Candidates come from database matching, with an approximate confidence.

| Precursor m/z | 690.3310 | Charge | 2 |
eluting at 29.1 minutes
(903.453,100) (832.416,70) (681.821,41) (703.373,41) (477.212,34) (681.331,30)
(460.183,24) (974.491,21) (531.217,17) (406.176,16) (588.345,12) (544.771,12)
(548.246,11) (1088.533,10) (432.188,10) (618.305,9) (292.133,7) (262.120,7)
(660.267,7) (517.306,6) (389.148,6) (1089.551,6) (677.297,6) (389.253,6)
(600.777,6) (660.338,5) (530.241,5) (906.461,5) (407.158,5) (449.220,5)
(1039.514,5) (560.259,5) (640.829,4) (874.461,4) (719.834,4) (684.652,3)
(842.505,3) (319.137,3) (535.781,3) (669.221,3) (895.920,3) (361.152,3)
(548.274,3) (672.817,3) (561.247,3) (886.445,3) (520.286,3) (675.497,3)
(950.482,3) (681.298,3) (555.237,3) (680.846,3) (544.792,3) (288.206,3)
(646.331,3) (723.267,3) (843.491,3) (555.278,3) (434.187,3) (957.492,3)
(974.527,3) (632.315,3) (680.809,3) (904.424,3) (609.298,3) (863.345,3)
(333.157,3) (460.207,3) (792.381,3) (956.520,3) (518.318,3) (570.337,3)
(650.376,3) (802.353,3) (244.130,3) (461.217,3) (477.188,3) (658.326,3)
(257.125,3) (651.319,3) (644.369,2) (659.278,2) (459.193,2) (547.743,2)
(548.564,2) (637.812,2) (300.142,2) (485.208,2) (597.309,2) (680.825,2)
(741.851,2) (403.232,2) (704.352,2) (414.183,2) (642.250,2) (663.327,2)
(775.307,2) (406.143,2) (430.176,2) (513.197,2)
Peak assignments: {"y2": 288.206, "y3": 389.253, "y4": 517.306, "y5": 588.345, "y6": 703.373, "y7": 832.416, "y8": 903.453, "y9": 974.491, "y10": 1088.533, "y10++": 544.771, "y11++": 618.305, "b3": 292.133, "b4": 406.176, "b5": 477.212, "b6": 548.246, "b7": 677.297, "b9": 863.345, "y5-H2O": 570.337, "y11-H2O++": 609.298, "y12-H2O++": 637.812, "b4-NH3": 389.148, "b5-H2O": 459.193, "b5-NH3": 460.183, "b6-H2O": 530.241, "b6-NH3": 531.217, "b7-H2O": 659.278, "b7-NH3": 660.267, "p-H2O++": 681.331, "p-NH3++": 681.821, "int(NAA)": 257.125, "int(FN)": 262.120, "int(FNA)": 333.157}
Best candidate: SGFNAAEDAQTLR
Estimated probability: 0.99
Other possibilities: none in contention
PTMs: none; Calculated mass: 1378.6477 Da; Precursor error: -0.2 ppm; Backbone bonds with an ion: 10 of 12; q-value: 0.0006; Protein: Annexin A4 (ANXA4, P13214); Residues: 12-24; Protein's organism: Bos taurus; Peptide ends: one end was not made by the enzyme

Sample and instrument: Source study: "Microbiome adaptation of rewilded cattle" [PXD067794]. This sample is of Bos taurus origin. The sample: material: feces; setting: rewilded free-ranging herd, forest and coastal foraging; extract: microbial cell protein, in-gel tryptic digest. Enzymatic digestion was performed using trypsin. The instrument used was timsTOF Pro.